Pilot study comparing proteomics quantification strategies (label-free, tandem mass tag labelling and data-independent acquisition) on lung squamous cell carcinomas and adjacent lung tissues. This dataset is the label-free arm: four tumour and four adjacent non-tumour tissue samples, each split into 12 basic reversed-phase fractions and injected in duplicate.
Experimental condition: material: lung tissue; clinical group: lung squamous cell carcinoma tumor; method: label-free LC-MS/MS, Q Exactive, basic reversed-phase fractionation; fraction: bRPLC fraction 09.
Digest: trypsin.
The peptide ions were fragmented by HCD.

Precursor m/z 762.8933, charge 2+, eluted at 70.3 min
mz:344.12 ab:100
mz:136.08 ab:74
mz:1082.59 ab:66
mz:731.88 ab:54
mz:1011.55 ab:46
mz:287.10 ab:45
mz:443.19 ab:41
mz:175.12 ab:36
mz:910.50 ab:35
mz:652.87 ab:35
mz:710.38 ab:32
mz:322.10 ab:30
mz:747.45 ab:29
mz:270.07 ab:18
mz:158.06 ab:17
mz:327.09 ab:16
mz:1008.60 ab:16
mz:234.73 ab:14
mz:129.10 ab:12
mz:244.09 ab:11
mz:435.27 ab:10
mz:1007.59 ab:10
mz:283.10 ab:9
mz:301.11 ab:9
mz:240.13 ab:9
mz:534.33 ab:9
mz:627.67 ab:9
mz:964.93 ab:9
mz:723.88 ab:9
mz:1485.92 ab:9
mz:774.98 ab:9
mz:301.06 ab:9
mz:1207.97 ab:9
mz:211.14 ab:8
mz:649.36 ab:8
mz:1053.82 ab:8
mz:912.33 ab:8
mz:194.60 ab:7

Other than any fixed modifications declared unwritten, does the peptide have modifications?
Yes. Present: carbamylation on the N-terminus.

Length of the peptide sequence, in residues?
Length: 14 residues.

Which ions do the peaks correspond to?
175.12: y1 +R
435.27: y3 +LF
534.33: y4 +V
747.45: y7 +AAA
910.50: y8 +Y
1011.55: y9 +T
1082.59: y10 +A
158.06: b1 +(carb)-N
287.10: b2 +E
344.12: b3 +G
443.19: b4 +V
270.07: b2-NH3
327.09: b3-NH3
136.08: imm. Y

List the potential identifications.
(carb)-NEGVATYAAAVLFR
Estimated probability: 99%
Runners-up: none in contention

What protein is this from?
Catenin beta-1 (CTNNB1, P35222), residues 648 to 661.

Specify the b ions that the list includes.
b1, b2, b3 and b4.